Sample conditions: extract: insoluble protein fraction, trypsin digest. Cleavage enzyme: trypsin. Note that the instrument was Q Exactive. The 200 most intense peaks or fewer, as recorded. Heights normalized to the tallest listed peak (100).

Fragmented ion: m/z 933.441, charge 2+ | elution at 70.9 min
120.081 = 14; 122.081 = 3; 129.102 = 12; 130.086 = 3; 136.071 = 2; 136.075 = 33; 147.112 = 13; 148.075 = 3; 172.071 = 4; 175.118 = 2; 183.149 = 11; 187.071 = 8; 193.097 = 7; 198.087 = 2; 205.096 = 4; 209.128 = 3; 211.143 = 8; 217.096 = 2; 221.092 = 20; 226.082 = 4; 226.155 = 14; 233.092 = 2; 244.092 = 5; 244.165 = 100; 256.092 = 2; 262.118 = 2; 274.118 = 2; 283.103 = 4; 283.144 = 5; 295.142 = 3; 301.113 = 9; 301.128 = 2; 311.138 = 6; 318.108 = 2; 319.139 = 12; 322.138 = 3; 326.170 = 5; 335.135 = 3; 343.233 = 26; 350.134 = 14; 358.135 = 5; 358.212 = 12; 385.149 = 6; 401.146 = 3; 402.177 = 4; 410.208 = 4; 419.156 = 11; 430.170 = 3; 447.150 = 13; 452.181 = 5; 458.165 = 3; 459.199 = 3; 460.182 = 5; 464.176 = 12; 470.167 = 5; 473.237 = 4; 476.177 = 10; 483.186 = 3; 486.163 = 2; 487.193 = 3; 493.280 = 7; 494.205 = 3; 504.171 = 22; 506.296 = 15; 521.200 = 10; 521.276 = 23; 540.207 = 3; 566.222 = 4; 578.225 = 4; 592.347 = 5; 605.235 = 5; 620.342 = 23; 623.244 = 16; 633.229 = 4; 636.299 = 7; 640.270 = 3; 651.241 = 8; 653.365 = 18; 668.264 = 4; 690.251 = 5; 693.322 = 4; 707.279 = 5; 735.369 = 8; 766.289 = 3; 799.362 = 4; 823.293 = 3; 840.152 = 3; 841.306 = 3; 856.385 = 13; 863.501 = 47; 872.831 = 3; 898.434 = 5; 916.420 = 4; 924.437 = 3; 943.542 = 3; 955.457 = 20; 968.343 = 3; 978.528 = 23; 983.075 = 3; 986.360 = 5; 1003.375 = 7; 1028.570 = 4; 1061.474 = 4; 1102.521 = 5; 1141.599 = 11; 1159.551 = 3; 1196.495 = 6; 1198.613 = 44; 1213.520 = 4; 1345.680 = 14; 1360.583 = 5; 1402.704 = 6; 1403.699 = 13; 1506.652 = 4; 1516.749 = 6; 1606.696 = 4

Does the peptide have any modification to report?
No, none to report.

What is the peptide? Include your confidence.
YGENGFGYDPIFYVPK
Certainty: very high

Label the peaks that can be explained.
imm(F) at 120.08; y1-H2O at 129.10; y1-NH3 at 130.09; imm(Y) at 136.08; y1 at 147.11; int(NG) at 172.07; int(PI-CO) at 183.15; int(GE) at 187.07; a2 at 193.10; int(GF) at 205.10; int(PI) at 211.14; b2 at 221.09; int(EN-H2O) at 226.08; y2-H2O at 226.16; int(EN) at 244.09; y2 at 244.17; int(GFG) at 262.12; int(GEN-H2O) at 283.10; int(FY-CO) at 283.14; int(GEN) at 301.11; int(FY) at 311.14; int(NGF) at 319.14; a3 at 322.14; int(DPI) at 326.17; y3 at 343.23; b3 at 350.13; int(GENG) at 358.14; int(PIF) at 358.21; int(FYV) at 410.21; b4-NH3 at 447.15; b4 at 464.18; int(DPIF) at 473.24; int(FGYD) at 483.19; b5-NH3 at 504.17; y4 at 506.30; b5 at 521.20; int(PIFY) at 521.28; int(PIFYV) at 620.34; a6 at 640.27; b6-NH3 at 651.24; y5 at 653.37; b6 at 668.26; b7-H2O at 707.28; y7 at 863.50; precursor-H2O++ at 924.44; y8 at 978.53; b9-NH3 at 986.36; b9 at 1003.38; y9 at 1141.60; b11-NH3 at 1196.50; y10 at 1198.61; b11 at 1213.52; y11 at 1345.68; b12 at 1360.58; y12 at 1402.70; y13 at 1516.75

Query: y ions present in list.
y1, y2, y3, y4, y5, y7, y8, y9, y10, y11, y12 and y13.

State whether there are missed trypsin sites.
No missed cleavages.

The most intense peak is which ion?
The ion y2 accounts for m/z 244.165: the last 2 residues (PK), charge 1+.

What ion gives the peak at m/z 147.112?
m/z 147.112: y1, the last residue (K), charge 1+.